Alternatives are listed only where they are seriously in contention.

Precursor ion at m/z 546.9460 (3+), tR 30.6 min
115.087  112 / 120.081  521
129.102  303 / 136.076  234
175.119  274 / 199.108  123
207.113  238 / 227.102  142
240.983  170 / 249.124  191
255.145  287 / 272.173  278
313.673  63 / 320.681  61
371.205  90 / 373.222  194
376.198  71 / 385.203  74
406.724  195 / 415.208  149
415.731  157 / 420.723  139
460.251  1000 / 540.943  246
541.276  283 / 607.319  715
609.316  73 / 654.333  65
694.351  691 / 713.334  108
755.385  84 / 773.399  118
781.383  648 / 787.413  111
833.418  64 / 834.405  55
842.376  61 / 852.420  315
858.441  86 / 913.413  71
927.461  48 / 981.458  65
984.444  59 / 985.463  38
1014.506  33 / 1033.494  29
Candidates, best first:
- EFRKPEASSFSTPR	very strong
Mods: none | Calculated mass: 1637.8162 Da | Matched intensity: 75% | Organism: Mus musculus | Observed mass: 1637.816 Da | Order not shown by the fragments: F2-P5
Peaks accounted for: 175.119: y1, 272.173: y2, 373.222: y3, 460.251: y4, 607.319: y5, 694.351: y6, 781.383: y7, 852.420: y8, 981.458: y9, 755.385: y13++, 787.413: b6, 858.441: b7, 255.145: y2-NH3, 834.405: y8-H2O, 415.208: b3-H2O, 320.681: b5-H2O++, 385.203: b6-H2O++, 420.723: b7-H2O++, 927.461: b8-H2O, 1014.506: b9-H2O, 249.124: a2, 540.943: precursor-H2O+++, 541.276: precursor-NH3+++, 199.108: internal-TP, 227.102: internal-PE, 120.081: imm F

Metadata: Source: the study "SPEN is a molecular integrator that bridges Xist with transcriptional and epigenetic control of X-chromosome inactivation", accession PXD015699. Sample: Mus musculus. Sample conditions: material: nuclear extract; extract: GFP-trap immunoprecipitate. For digestion, trypsin was used. Recorded with HCD fragmentation (instrument: Q Exactive HF-X).